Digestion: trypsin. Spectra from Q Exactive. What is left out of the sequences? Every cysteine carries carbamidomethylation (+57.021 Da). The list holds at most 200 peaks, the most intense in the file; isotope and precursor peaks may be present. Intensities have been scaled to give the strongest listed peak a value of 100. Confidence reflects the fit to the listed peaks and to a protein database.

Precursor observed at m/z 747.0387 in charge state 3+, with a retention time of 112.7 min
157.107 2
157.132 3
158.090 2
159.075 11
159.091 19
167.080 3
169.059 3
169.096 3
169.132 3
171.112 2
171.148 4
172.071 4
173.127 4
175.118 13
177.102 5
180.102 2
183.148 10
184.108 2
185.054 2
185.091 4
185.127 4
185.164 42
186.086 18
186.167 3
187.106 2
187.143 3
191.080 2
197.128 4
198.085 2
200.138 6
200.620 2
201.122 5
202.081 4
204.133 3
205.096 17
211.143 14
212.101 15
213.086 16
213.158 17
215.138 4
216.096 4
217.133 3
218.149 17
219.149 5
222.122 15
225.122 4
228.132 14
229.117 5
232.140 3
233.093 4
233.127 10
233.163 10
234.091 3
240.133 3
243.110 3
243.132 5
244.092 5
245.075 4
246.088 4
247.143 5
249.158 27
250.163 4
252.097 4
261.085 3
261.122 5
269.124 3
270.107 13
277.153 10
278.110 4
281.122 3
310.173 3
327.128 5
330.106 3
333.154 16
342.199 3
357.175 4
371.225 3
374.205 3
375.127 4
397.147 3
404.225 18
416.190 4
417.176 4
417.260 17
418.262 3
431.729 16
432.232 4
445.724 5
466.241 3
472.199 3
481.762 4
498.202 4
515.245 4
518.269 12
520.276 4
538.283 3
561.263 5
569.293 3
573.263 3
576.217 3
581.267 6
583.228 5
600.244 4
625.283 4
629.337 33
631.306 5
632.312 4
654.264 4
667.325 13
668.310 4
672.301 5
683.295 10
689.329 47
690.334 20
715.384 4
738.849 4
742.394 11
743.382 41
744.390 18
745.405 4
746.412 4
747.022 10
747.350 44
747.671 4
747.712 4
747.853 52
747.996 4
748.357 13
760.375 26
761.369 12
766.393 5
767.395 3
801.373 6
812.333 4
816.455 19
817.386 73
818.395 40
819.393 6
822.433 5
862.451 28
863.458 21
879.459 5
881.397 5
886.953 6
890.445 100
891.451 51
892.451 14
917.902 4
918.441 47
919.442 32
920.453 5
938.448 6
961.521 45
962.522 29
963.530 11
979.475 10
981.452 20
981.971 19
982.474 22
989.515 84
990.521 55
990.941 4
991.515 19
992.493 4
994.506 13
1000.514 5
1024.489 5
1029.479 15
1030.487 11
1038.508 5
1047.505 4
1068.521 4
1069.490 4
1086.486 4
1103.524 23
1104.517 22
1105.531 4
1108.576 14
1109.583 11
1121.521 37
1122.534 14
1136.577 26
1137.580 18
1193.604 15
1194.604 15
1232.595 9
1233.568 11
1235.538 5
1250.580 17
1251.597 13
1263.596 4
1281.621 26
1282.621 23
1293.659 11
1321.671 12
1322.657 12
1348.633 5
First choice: LFRPDNFVFGQTGAGNNWAK
Confidence in the match: toss-up, 50%
Alternatives: IFRPDNFVFGQTGAGNNWAK (toss-up, 50%)
The I/L forms fit the peaks equally well.
Identified fragments (first sequence): 158.09 (internal GQ-CO), 159.08 (internal TG), 159.09 (imm. W), 172.07 (internal GN), 177.10 (internal FG-CO), 185.09 (internal PD-CO), 186.09 (internal GQ), 200.14 (y2-H2O), 200.62 (b3-NH3 2+), 201.12 (y2-NH3), 205.10 (internal FG), 213.09 (internal PD), 218.15 (y2), 219.15 (internal FV-CO), 233.16 (a2), 247.14 (internal FV), 327.13 (internal PDN), 333.15 (internal FGQ), 404.23 (y3), 417.26 (b3), 418.26 (b3 13C), 445.72 (b7 2+), 515.25 (y10-NH3 2+), 518.27 (y4), 573.26 (internal PDNFV), 629.34 (b5), 672.30 (y6-NH3), 689.33 (y6), 690.33 (y6 13C), 715.38 (a6), 743.38 (b6), 744.39 (b6 13C), 760.38 (y7), 817.39 (y8), 818.40 (y8 13C), 819.39 (y8 13C2), 862.45 (a7), 863.46 (a7 13C), 890.45 (b7), 891.45 (b7 13C), 892.45 (b7 13C2), 918.44 (y9), 919.44 (y9 13C), 920.45 (y9 13C2), 961.52 (a8), 962.52 (a8 13C), 963.53 (a8 13C2), 981.45 (y18-NH3 2+), 989.52 (b8), 990.52 (b8 13C), 1029.48 (y10-NH3), 1030.49 (y10-NH3 13C), 1038.51 (b19-NH3 2+), 1086.49 (y11-NH3), 1103.52 (y11), 1136.58 (b9), 1137.58 (b9 13C), 1193.60 (b10), 1194.60 (b10 13C), 1232.60 (y12-H2O), 1233.57 (y12-NH3), 1250.58 (y12), 1293.66 (a11), 1321.67 (b11)